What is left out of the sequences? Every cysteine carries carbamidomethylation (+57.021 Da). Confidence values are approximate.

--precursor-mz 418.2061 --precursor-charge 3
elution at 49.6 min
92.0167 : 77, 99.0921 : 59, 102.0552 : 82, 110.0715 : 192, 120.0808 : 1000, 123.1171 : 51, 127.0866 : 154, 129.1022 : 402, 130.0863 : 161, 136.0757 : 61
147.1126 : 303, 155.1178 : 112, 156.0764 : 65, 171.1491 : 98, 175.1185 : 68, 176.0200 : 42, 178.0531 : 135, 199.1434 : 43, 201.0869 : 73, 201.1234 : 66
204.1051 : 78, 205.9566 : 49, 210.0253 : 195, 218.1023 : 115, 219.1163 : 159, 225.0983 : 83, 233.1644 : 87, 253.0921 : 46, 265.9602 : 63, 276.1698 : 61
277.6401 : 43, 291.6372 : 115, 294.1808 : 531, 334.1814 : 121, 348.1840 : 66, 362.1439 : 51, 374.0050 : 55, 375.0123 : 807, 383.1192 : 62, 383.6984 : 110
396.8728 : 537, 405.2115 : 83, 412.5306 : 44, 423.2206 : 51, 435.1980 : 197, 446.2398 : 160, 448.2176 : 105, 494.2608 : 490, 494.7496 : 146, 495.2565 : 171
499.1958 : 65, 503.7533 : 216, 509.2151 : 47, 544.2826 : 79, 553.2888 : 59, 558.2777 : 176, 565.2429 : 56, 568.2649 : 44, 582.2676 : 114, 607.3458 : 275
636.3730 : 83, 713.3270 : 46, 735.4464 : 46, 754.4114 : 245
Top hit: M(ox)VN(deam)HFIAEFK (99%)
Elemental formula: C58H85N13O16S
Monoisotopic mass: 1251.5958 Da
Error: +0.5 ppm
Bonds covered: 9 of 9
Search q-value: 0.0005
Protein match: Heat shock cognate 71 kDa protein (HSPA8, P11142)
Precursor neutral mass: 1251.596 Da
Order not shown by the fragments: none
What each peak is:
imm(E) 102.0552
imm(H) 110.0715
imm(F) 120.0808
y1-H2O 129.1022
y1-NH3 130.0863
y1 147.1126
int AE 201.0869
a2 219.1163
int N(deam)H-CO 225.0983
int N(deam)H 253.0921
y2-H2O 276.1698
y2 294.1808
precursor-CH4SO+++ 396.8728
y3-H2O 405.2115
precursor-NH3+++ 412.5306
y3 423.2206
b4-CH4SO 435.1980
y7++ 446.2398
y4 494.2608
y8-H2O++ 494.7496
b4 499.1958
y8++ 503.7533
y9-H2O++ 544.2826
y9++ 553.2888
b5-CH4SO 582.2676
y5 607.3458
y6 754.4114

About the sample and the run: In terms of species, the sample is from Homo sapiens. The sample: strain: HEK293T; material: cells; genotype: FLAG-KAP1 overexpression. Peptides were generated by digestion with trypsin. Which instrument and fragmentation? Q Exactive and HCD.